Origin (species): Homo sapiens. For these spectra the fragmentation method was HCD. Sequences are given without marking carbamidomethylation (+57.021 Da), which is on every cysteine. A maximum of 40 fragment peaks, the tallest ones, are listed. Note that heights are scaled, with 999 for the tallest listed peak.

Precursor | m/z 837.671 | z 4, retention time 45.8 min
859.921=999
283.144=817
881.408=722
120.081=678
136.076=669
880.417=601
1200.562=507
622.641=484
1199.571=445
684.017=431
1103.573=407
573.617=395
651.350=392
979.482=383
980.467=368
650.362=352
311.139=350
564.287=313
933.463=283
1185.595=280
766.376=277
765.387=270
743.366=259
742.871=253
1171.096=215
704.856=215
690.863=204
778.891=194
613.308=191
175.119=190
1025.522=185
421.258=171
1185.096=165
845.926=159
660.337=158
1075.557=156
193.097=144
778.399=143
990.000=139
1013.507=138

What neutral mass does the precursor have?
The calculation (m/z − 1.00728) × 4 returns 3346.655 Da.

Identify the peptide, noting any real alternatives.
* YFYTAVSRPGRGEPHFIAVGYVDDTQFVR	firm

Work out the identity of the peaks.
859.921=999 [b15²⁺]
283.144=817 [a2]
881.408=722 [unassigned]
120.081=678 [immonium F]
136.076=669 [immonium Y]
880.417=601 [y7]
1200.562=507 [unassigned]
622.641=484 [b16³⁺]
1199.571=445 [y10]
684.017=431 [b18³⁺]
1103.573=407 [b20²⁺]
573.617=395 [b15³⁺]
651.350=392 [unassigned]
979.482=383 [y8]
980.467=368 [unassigned]
650.362=352 [y5]
311.139=350 [b2]
564.287=313 [unassigned]
933.463=283 [b16²⁺]
1185.595=280 [b21²⁺ M+1]
766.376=277 [unassigned]
765.387=270 [y6]
743.366=259 [b13²⁺ M+1]
742.871=253 [b13²⁺]
1171.096=215 [unassigned]
704.856=215 [unassigned]
690.863=204 [unassigned]
778.891=194 [unassigned]
613.308=191 [unassigned]
175.119=190 [y1]
1025.522=185 [b18²⁺]
421.258=171 [y3]
1185.096=165 [b21²⁺]
845.926=159 [unassigned]
660.337=158 [b17³⁺]
1075.557=156 [unassigned]
193.097=144 [unassigned]
778.399=143 [unassigned]
990.000=139 [b17²⁺]
1013.507=138 [unassigned]